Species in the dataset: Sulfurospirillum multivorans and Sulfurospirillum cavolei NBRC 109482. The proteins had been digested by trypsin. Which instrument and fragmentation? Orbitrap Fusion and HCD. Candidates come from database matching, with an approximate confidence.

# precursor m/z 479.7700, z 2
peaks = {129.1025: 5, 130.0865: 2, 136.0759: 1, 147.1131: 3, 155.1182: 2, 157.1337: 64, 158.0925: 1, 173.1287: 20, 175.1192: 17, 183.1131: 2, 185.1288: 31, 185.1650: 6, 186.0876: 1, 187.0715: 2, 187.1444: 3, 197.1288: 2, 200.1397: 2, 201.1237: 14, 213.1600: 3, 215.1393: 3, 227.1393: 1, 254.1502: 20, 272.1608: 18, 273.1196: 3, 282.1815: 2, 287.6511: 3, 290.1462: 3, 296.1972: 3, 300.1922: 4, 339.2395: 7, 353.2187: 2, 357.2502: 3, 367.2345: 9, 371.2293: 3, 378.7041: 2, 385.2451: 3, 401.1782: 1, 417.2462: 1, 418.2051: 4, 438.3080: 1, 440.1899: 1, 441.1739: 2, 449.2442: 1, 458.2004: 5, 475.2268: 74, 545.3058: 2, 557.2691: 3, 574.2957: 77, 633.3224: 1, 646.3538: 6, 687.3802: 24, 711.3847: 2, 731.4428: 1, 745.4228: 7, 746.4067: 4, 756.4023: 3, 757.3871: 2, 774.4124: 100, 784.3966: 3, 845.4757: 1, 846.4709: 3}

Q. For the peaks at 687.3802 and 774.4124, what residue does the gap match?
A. Peak-to-peak difference 87.0322; matches serine (S), residue mass 87.0320.

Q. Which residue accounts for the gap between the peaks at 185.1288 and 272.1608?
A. Between the peaks lies a gap of 87.0320, matching serine (S), for which the residue mass is 87.0320.

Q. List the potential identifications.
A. ALSLVGQDR - 99%

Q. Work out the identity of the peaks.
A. 774.41 [y7]; 574.30 [y5]; 475.23 [y4]; 157.13 [a2]; 185.13 [b2]; 687.38 [y6]; 173.13 [internal LS-CO]; 254.15 [b3-H2O]; 272.16 [b3]; 175.12 [y1]; 201.12 [internal LS]; 367.23 [b4-H2O]; 185.17 [internal LV-CO]; 458.20 [y4-NH3]; 418.21 [y3]; 300.19 [internal SLV]; 557.27 [y5-NH3]; 756.40 [y7-H2O]; 213.16 [internal LV]; 273.12 [y2-NH3]; 287.65 [y5 2+]; 385.25 [b4]; 357.25 [a4]; 290.15 [y2]; 183.11 [internal LS-H2O]; 282.18 [internal SLV-H2O]; 378.70 [y7-H2O 2+]; 757.39 [y7-NH3]; 186.09 [internal GQ]; 158.09 [y1-NH3]; 401.18 [y3-NH3]